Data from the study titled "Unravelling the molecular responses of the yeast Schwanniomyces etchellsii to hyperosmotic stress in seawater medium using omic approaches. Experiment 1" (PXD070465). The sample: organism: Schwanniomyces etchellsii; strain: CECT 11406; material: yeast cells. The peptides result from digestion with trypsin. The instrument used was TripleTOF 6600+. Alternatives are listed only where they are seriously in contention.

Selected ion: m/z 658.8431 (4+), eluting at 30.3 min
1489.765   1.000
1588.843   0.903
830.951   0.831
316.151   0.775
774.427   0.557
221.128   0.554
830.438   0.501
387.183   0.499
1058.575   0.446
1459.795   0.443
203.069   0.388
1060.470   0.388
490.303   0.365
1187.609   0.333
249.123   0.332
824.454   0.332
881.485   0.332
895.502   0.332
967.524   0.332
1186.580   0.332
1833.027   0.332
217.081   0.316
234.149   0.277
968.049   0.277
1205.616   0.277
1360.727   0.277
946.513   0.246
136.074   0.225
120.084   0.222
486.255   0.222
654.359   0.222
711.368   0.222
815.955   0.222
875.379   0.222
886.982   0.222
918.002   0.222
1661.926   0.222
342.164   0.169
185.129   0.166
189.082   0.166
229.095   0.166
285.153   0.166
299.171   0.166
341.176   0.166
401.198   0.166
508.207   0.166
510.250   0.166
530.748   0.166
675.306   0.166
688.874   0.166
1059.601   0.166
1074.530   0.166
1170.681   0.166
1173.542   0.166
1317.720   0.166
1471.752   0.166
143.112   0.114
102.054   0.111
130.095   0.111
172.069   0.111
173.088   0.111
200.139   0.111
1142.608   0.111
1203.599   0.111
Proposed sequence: FGQLNDAEQGIVEATITSAKPLDSK, probability 90%
Modified residues: none
Calculated mass: 2631.3392 Da
Cleavages seen: 9 of 24
Precursor neutral mass: 2631.343 Da
Residues the ladder does not order: F1-D6, A7-E8, Q9-G10, E13-T15, T17-L22, S24-K25
Peak annotations: y14 = 1459.795 | b10 = 1060.470 | y2 = 234.149 | y23-H2O^2 = 1205.616 | y13 = 1360.727 | y9 = 946.513 | b8 = 875.379 | b6 = 675.306 | y10 = 1059.601 | b11 = 1173.542 | E immonium = 102.054 | b22^2 = 1142.608